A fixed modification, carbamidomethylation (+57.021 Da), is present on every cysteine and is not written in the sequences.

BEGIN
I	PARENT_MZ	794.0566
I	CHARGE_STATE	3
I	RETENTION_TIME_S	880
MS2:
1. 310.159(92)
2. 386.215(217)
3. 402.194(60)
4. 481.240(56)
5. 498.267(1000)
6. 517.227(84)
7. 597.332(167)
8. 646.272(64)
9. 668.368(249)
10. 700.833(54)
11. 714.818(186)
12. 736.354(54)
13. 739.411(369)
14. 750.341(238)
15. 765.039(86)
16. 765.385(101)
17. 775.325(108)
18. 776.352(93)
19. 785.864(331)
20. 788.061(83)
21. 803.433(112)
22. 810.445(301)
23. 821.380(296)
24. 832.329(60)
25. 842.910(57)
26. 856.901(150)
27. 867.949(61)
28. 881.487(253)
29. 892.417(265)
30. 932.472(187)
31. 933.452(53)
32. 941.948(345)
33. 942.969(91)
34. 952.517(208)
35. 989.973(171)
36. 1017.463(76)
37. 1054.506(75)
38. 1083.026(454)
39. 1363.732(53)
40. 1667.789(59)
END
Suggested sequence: LPLMAAAAALAFWGCSSNSANTR (0.60) or none of these (0.40)
Measured neutral mass: 2379.148 Da
Ions assigned: 785.864 [y14++], 821.380 [y15++], 856.901 [y16++], 892.417 [y17++], 597.332 [b6+], 668.368 [b7+], 739.411 [b8+], 810.445 [b9+], 788.061 [p-H2O+++]

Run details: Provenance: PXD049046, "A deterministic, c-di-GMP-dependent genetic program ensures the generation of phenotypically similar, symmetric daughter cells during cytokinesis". This one is from Myxococcus xanthus. Experimental condition: material: cells; treatment: biotin 100 µM and cephalexin 35 µg/ml; time: 4 h; medium: 1% CTT liquid medium; extract: streptavidin enrichment of biotinylated proteins, on-bead tryptic digest. The proteins underwent trypsin digestion. Spectra were recorded on Orbitrap Exploris 480 using HCD fragmentation.